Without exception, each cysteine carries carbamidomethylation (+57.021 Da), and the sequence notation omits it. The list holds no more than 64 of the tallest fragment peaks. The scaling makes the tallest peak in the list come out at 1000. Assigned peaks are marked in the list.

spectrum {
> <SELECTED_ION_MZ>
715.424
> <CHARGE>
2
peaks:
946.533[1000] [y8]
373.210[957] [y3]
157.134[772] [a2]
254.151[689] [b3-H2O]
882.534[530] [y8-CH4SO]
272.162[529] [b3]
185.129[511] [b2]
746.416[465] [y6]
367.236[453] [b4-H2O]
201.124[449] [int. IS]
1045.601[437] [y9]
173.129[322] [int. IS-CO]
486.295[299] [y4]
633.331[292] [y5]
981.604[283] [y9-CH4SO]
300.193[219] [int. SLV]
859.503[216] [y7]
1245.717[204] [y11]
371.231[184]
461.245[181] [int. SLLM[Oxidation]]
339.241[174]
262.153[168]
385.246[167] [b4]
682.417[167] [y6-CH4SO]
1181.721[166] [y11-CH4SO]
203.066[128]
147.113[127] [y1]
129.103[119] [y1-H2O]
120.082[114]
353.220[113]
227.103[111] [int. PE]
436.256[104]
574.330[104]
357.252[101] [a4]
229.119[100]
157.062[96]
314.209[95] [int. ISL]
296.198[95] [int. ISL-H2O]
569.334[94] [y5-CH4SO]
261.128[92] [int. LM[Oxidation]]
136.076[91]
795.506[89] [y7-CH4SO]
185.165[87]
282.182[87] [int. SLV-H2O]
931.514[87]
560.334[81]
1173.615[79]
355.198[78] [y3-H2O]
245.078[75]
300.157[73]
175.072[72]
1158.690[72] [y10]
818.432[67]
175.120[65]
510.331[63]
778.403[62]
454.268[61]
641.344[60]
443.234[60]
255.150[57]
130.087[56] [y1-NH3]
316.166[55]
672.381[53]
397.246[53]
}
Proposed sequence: AISLVSLLM[Oxidation]LPEK (99%)
Monoisotopic mass: 1428.8262 Da
Explained intensity: 80%
Backbone bonds with an ion: 10 of 12
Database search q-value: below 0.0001
From protein: Probable beta-D-xylosidase 6 (BXL6, Q9LXA8)
Neutral mass: 1428.833 Da

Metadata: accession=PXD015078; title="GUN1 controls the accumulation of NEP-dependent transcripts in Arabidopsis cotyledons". The material is from Arabidopsis thaliana. Experimental condition: strain: Col-0; genotype: wild type; material: seedlings (cotyledons); treatment: none (no lincomycin); time: 6 days after sowing; extract: soluble protein fraction. Protease: trypsin. The experiment used Q Exactive as its mass spectrometer.